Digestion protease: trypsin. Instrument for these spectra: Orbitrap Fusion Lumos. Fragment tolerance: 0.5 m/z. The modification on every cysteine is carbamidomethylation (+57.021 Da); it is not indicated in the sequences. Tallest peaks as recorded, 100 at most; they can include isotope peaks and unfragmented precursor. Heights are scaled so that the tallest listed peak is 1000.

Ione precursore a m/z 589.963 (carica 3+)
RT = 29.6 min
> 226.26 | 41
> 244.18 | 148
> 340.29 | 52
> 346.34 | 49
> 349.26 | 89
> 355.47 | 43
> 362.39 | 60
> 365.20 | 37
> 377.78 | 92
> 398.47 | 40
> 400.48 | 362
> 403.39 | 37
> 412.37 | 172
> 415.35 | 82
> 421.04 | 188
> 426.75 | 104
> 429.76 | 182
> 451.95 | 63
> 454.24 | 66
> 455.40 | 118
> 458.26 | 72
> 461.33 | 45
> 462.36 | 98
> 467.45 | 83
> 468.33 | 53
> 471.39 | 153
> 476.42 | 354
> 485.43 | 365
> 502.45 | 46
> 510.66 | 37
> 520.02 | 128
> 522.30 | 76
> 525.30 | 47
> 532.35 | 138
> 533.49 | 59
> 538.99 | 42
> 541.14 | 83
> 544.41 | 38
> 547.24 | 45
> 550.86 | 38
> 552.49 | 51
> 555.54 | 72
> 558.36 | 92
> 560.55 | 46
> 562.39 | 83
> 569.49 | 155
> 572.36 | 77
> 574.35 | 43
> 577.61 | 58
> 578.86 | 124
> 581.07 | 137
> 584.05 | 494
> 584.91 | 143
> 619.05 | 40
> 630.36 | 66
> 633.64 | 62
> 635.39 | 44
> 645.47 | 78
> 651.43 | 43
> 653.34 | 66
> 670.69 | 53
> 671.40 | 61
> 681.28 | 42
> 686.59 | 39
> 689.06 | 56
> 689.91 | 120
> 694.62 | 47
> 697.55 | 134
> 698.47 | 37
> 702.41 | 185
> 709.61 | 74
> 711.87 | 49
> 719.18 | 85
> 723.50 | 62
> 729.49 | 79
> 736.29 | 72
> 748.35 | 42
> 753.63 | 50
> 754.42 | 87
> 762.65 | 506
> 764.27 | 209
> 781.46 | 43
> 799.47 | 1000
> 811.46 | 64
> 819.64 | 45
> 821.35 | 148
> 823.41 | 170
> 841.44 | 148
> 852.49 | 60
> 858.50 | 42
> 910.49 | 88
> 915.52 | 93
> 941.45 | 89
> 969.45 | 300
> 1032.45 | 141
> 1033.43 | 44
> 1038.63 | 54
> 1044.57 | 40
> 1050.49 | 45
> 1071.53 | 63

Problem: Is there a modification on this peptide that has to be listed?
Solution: Nope.

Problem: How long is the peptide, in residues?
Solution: Residue count: 17.

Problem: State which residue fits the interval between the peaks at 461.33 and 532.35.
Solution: The observed gap, 71.02, agrees with the residue mass of alanine (A), 71.04.

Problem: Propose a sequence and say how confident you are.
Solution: SSRHTQGSQPGLADQAK
Estimated probability: 0.99

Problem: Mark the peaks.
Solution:
- y3, 346.34
- b6^2, 349.26
- b7^2, 377.78
- y8^2, 400.48
- b8-H2O^2, 412.37
- y9-H2O^2, 455.40
- y4, 461.33
- b9-H2O^2, 476.42
- b9^2, 485.43
- y5, 532.35
- y5 13C, 533.49
- b11^2, 562.39
- prec-H2O^3, 584.05
- y7, 702.41
- b14^2, 711.87
- b7, 754.42
- y8, 799.47
- b16^2, 811.46
- b8-H2O, 823.41
- b8, 841.44
- y9-NH3, 910.49
- b9, 969.45
- y11, 1071.53

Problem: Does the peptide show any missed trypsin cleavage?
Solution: 1 found, after R3.

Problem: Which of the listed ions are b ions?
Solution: b6, b7, b8, b9, b11, b14 and b16.